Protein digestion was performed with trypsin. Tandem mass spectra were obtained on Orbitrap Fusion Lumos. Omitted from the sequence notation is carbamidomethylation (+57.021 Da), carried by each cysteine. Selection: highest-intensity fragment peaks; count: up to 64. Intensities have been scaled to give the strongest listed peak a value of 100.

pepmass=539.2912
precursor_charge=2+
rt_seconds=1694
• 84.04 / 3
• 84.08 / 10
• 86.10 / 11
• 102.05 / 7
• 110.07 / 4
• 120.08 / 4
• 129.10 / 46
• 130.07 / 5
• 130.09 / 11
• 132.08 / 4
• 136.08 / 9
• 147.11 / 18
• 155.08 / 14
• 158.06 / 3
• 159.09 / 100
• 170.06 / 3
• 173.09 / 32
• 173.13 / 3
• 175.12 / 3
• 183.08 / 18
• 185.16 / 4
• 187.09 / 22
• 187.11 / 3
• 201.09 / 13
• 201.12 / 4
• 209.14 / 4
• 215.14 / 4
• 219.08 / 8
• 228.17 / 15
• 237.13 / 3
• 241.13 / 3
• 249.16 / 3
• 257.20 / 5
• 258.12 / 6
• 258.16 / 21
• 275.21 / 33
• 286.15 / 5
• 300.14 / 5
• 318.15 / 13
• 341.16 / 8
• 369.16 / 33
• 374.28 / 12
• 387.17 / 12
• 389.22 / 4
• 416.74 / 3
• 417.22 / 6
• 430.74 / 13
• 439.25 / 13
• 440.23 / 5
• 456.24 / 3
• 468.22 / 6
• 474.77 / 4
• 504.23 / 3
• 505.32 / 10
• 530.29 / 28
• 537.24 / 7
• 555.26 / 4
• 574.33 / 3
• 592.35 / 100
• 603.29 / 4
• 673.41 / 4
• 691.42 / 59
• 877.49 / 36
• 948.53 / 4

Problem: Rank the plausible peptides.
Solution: EAWVSMVKK (0.99)

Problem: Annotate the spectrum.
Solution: imm E-H2O (84.04), imm K-NH3 (84.08), a1 (102.05), y1-H2O (129.10), y1-NH3 (130.09), y1 (147.11), imm W (159.09), a2 (173.09), b2-H2O (183.08), int(VS) (187.11), b2 (201.09), int(SM) (219.08), int(VK) (228.17), y2-H2O (257.20), int(AW) (258.12), int(WV-CO) (258.16), y2 (275.21), int(WV) (286.15), int(VSM-H2O) (300.14), int(VSM) (318.15), b3-H2O (369.16), y3 (374.28), b3 (387.17), int(VSMV) (417.22), y7-NH3++ (430.74), y7++ (439.25), b4-H2O (468.22), y8++ (474.77), int(WVSM) (504.23), y4 (505.32), precursor-H2O++ (530.29), b5-H2O (555.26), y5-H2O (574.33), y5 (592.35), y6-H2O (673.41), y6 (691.42), y7 (877.49), y8 (948.53)

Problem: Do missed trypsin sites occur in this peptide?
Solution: Missed sites: 1, after K8.